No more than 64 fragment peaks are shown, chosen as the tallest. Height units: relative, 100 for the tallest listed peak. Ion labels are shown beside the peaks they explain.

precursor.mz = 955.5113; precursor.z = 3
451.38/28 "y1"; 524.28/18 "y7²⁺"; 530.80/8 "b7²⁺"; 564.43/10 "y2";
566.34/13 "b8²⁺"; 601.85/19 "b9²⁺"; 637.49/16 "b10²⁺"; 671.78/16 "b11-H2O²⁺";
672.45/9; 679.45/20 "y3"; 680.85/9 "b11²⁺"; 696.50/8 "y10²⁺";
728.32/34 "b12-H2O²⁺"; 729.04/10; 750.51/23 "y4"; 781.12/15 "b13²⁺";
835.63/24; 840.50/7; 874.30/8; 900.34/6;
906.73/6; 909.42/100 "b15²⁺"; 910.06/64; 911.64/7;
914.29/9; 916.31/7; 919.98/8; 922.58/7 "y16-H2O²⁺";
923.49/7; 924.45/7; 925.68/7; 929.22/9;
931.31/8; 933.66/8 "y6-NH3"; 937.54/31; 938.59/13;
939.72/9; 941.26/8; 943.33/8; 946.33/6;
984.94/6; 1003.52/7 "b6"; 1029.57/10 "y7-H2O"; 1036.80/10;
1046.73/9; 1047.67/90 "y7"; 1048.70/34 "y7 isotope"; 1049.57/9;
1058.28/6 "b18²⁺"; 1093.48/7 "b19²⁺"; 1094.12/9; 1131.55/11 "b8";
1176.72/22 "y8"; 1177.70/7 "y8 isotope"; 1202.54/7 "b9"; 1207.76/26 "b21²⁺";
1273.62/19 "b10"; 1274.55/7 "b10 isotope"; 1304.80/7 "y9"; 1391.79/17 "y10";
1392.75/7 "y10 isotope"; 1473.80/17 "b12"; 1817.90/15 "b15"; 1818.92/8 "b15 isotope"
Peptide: [+304.2071]-VEDPEEGAAASISQEPSLADIK[+304.2071]
Est. probability: 99%
PTMs: a TMTpro tag on the N-terminus and a TMTpro tag on K22 | Formula: C111[13C]14H204N26[15N]4O45 | Precursor error: +6.0 ppm | Share of listed intensity explained: 68% | Backbone bonds with an ion: 14 of 21 | Precursor neutral mass: 2863.512 Da | Stretches of unproven order: V1-E6, P16-L18

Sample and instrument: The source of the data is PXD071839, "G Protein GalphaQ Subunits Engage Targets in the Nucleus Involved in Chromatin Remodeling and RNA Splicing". The material is from Homo sapiens. The sample: strain: HEK293A; material: cells; extract: streptavidin pulldown of biotinylated proteins; multiplexed conditions: Galphaq(Q209L)-TurboID, Galphaq(wild type)-TurboID, TurboID-CaaX control. Enzymatic digestion was performed using trypsin. Instrument = Orbitrap Fusion; fragmentation = CID. Fragment tolerance: 0.5 m/z.